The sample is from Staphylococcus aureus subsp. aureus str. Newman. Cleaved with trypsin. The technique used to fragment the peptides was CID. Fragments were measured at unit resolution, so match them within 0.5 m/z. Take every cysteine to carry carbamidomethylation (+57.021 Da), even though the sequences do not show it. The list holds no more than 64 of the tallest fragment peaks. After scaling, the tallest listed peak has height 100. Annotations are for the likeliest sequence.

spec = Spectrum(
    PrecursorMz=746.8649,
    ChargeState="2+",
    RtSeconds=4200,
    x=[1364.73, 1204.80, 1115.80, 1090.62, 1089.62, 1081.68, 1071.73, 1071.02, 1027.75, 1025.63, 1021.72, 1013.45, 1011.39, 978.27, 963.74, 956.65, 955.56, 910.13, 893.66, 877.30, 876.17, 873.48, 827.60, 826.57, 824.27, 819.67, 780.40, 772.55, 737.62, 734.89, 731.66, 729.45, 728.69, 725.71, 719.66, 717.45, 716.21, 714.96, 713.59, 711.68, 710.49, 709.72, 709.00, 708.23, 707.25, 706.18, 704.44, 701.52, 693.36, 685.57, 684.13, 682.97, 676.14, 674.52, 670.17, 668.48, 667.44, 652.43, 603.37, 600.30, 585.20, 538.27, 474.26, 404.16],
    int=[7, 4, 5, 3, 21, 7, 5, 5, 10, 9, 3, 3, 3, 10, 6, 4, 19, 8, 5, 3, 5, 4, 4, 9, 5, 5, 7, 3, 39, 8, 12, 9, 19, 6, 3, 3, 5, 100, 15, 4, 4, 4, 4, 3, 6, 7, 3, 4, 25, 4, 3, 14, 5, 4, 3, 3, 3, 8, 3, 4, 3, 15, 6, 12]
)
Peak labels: {"538.27": "y4", "667.44": "y5", "780.40": "y6", "1089.62": "y9", "1364.73": "y11", "682.97": "y11++", "404.16": "b3", "600.30": "b5", "713.59": "b6", "826.57": "b7", "955.56": "b8", "737.62": "p-H2O++", "827.60": "b7 13C", "956.65": "b8 13C", "1090.62": "y9 13C"}
Call: KCDPVILEPM[+15.9949]M[+15.9949]K
Certainty: 0.99
PTMs: oxidation on M10 and oxidation on M11; Chemical formula: C63H109N15O20S3; Monoisotopic mass: 1491.7135 Da; Mass error: +1.1 ppm; Bonds covered: 6 of 11; Protein match: Elongation factor G (fusA, A6QEJ9); Protein positions: 595-606; Neutral mass: 1491.715 Da; Stretches of unproven order: C2-D3, P4-V5, P9-K12